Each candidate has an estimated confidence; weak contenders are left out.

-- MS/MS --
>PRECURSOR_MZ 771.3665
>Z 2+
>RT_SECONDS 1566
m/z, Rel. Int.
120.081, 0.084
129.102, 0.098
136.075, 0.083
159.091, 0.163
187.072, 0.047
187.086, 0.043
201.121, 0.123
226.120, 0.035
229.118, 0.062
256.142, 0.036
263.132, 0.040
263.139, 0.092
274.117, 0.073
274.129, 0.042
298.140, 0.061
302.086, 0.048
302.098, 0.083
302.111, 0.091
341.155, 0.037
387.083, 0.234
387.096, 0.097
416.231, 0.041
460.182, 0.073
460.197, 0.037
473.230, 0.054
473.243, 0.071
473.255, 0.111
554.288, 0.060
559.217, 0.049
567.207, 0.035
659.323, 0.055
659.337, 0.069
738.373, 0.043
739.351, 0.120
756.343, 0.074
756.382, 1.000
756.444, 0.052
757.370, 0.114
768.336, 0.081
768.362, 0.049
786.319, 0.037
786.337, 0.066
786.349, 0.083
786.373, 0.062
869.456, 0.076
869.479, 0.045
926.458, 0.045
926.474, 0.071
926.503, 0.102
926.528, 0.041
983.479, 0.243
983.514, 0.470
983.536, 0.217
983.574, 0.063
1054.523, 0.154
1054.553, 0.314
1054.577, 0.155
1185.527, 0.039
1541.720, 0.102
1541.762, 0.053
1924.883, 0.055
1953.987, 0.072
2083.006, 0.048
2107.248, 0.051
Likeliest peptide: GEDWAGGLPWGGRSP [99%]
Theoretical neutral mass: 1540.7059 Da | Protein match: Interleukin-21 receptor (IL21R, Q9HBE5) | Location: 456-470 | Residues the ladder does not order: G1-E2, G12-P15
Explained peaks:
- 756.382: y(7)
- 983.514: y(10)
- 1054.553: y(11)
- 159.091: imm W
- 739.351: y(7)-NH3
- 1541.720: prec
- 302.098: b(3)
- 768.336: b(8)-H2O
- 869.456: y(8)
- 926.474: y(9)
- 473.243: y(5)
- 786.337: b(8)
- 554.288: internal PWGGR
- 659.323: y(6)
- 559.217: b(5)
- 187.072: b(2)
- 738.373: y(7)-H2O
- 416.231: y(4)

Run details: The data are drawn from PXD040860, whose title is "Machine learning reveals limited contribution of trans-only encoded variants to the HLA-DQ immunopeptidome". Derived from Homo sapiens. Sample conditions: run type: fraction series; strain: IHW09090; material: HLA-homozygous B lymphoblastoid cells; medium: RPMI with 15% fetal bovine serum and sodium pyruvate; extract: HLA-DQ-bound peptides (SPVL3 antibody affinity eluate); fraction: RP-HPLC fraction 24. The peptides under study were measured in the absence of a protease digestion step. Tandem mass spectra were obtained on TripleTOF 5600.